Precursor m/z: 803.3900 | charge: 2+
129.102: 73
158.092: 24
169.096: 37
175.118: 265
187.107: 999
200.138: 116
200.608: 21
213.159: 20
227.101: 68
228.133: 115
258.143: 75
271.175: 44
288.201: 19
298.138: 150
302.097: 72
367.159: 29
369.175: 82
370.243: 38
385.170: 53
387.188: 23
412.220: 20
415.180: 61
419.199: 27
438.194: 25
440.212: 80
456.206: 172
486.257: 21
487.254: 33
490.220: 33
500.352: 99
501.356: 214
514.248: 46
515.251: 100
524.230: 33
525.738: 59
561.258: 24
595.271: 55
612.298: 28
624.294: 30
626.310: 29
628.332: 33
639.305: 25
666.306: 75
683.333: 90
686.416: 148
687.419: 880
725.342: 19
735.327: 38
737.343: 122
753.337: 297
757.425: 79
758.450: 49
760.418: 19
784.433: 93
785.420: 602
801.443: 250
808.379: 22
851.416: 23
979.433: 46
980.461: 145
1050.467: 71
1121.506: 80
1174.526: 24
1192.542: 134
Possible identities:
#1 [+57.0215]-VAPGTEAPAEPEAAAPA: 0.40
Measured neutral mass: 1604.765 Da
What each peak is: 129.10 [a1], 169.10 [y2-H2O], 187.11 [y2], 200.14 [a2], 228.13 [b2], 258.14 [y3], 298.14 [internal EAP], 369.18 [internal EAPA], 385.17 [internal PGTE], 440.21 [internal PEAAA], 456.21 [internal PGTEA], 524.23 [internal PAEPE], 595.27 [internal PAEPEA], 612.30 [b6], 626.31 [y7], 683.33 [b7], 737.34 [y8-H2O], 808.38 [y9-H2O], 851.42 [b9], 980.46 [b10]

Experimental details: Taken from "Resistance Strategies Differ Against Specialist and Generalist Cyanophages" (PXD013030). The peptides come from proteins digested with trypsin. Instrument: Q Exactive (fragmentation by HCD).